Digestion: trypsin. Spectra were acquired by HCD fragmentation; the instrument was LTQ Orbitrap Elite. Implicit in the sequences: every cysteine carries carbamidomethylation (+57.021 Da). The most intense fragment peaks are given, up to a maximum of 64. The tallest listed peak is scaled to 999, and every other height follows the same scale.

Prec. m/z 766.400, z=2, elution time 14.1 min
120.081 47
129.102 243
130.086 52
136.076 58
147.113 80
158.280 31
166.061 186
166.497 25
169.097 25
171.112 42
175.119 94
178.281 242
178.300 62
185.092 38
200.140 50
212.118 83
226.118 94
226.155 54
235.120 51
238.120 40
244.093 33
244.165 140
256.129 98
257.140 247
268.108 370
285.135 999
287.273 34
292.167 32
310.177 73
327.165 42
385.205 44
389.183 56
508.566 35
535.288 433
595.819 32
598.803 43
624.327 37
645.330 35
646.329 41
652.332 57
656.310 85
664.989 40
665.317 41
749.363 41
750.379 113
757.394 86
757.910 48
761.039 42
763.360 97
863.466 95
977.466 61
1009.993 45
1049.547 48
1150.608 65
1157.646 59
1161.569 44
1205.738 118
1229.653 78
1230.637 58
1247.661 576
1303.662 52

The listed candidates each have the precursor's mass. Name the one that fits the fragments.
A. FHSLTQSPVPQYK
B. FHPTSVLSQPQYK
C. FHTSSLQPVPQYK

B, FHPTSVLSQPQYK. A count of matched b and y ions gives 6 for A, 8 for B and 6 for C.

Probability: 99%
Fragment assignments: b2 at 285.135; y11 at 1247.661; y4 at 535.288; a2 at 257.140; y1-H2O at 129.102; y6 at 750.379; y7 at 863.466; int QP at 226.118; precursor-H2O²⁺ at 757.394; y1 at 147.113; y11-H2O at 1229.653; y2 at 310.177; y10 at 1150.608; imm. Y at 136.076; y11-NH3 at 1230.637; int PQY at 389.183; y1-NH3 at 130.086; int HP at 235.120; imm. F at 120.081; int PTSV at 385.205; y2-H2O at 292.167